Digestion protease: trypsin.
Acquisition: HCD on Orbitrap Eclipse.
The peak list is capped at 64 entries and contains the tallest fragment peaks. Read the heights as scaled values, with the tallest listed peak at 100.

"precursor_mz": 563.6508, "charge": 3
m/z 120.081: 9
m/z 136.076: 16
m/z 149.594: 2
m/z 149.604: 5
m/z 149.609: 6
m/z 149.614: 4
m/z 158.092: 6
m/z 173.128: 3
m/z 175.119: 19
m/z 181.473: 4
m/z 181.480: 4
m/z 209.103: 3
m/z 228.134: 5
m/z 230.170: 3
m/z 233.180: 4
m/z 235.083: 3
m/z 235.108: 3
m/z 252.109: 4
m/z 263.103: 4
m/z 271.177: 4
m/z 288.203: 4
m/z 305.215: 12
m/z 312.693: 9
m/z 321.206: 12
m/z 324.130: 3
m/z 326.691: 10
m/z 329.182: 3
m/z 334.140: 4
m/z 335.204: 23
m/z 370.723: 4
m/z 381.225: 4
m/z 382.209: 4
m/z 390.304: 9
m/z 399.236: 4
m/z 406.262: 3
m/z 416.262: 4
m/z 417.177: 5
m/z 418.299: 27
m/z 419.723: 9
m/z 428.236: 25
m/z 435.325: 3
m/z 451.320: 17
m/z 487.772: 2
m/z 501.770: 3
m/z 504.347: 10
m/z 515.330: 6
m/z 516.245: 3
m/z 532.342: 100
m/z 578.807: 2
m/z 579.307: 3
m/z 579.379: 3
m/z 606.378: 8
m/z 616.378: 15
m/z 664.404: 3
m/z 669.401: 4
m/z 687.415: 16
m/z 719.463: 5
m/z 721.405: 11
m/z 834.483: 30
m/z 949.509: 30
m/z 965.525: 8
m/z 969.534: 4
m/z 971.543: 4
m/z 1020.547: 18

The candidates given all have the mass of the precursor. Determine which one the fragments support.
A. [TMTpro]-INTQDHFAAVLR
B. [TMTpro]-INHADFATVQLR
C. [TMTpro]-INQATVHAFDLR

Best fit: B
The b and y ions that match come to 5 for A, 17 for B and 5 for C.

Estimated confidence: confident
Assigned peaks: immonium F (120.08) | y1-NH3 (158.09) | y1 (175.12) | int HA (209.10) | int VQ (228.13) | int DF-CO (235.11) | int NH (252.11) | int DF (263.10) | y2-NH3 (271.18) | y2 (288.20) | cleaved tag (305.22) | int HAD (324.13) | b3-NH3²⁺ (326.69) | int TVQ (329.18) | int ADF (334.14) | b3²⁺ (335.20) | b4²⁺ (370.72) | a1 (390.30) | y3-NH3 (399.24) | y3 (416.26) | b1 (418.30) | b5-NH3²⁺ (419.72) | b5²⁺ (428.24) | b6²⁺ (501.77) | a2 (504.35) | y4 (515.33) | b2 (532.34) | b8-H2O²⁺ (578.81) | y10²⁺ (579.31) | y5 (616.38) | b3 (669.40) | y6 (687.42) | y7 (834.48) | y8 (949.51) | y9 (1020.55)